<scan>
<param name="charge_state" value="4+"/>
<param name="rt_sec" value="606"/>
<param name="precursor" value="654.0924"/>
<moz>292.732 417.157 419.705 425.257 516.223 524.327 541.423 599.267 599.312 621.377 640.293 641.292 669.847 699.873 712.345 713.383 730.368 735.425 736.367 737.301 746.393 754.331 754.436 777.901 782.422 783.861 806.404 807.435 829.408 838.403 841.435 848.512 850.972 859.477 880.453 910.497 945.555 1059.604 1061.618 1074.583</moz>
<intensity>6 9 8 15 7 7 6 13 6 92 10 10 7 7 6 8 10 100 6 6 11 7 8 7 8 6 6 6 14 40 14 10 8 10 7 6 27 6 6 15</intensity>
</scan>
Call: LSEGETIKPVENAE[Carbamidomethyl]NPLNPVIHR (very weak); alternatively LSEGETIKPVE[Carbamidomethyl]NAENPLNPVIHR (very weak); alternatively LSEGETIK[Carbamidomethyl]PVENAENPLNPVIHR (very weak)
The fragments leave the site open.
What each peak is (best match):
417.157,internal EGET
425.257,y3
516.223,b5
524.327,y4
599.267,b6-H2O
621.377,y5
712.345,b7-H2O
730.368,b7
735.425,y6
777.901,b14²⁺
841.435,b8-NH3
848.512,y7
945.555,y8
1059.604,y9

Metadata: Sample organism: Mus musculus. The study asks how loss of LRRC23, a protein needed to stabilise the sperm axoneme, changes the sperm proteome. Whole sperm from Lrrc23 wild-type and knockout mice were compared by label-free proteomics, one run per genotype. Recorded for this sample: material: sperm; genotype: wild type; extract: urea lysate, trypsin digest. The enzyme used for digestion was trypsin. Run on timsTOF Pro.